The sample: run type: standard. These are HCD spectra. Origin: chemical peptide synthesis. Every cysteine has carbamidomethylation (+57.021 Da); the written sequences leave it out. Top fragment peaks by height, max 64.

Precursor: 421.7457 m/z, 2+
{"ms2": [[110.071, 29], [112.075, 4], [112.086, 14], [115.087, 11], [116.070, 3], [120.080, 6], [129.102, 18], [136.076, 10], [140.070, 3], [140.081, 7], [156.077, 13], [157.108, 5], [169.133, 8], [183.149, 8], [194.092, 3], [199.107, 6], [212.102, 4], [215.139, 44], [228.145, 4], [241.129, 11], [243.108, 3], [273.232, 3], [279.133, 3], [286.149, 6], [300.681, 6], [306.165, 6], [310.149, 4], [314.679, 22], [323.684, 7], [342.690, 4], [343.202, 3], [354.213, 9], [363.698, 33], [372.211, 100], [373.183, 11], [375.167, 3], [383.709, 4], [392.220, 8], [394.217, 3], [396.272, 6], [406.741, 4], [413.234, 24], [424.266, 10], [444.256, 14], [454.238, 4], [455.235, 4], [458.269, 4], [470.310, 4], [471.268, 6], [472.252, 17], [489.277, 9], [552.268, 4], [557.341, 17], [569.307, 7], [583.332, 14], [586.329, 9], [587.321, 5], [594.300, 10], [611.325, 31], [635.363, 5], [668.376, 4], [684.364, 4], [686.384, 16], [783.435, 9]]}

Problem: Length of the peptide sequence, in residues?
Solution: Length: 7 residues.

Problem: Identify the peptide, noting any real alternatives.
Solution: RESVRPV
Estimated probability: 0.99

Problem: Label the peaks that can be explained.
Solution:
| m/z | ion |
|---|---|
| 215.139 | y(2) |
| 470.310 | y(4) |
| 557.341 | y(5) |
| 686.384 | y(6) |
| 286.149 | b(2) |
| 373.183 | b(3) |
| 472.252 | b(4) |
| 314.679 | b(5)++ |
| 354.213 | y(3)-NH3 |
| 668.376 | y(6)-H2O |
| 454.238 | b(4)-H2O |
| 611.325 | b(5)-NH3 |
| 306.165 | b(5)-NH3++ |
| 444.256 | a(4) |
| 413.234 | p-NH3++ |
| 112.086 | imm R-NH3 |

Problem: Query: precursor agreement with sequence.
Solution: The m/z should be 421.7458 in theory, so the error is -0.2 ppm.

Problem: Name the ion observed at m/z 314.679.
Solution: The peak at m/z 314.679 is b(5)++: the first 5 residues (RESVR), charge 2+.

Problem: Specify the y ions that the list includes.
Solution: y2, y4, y5 and y6.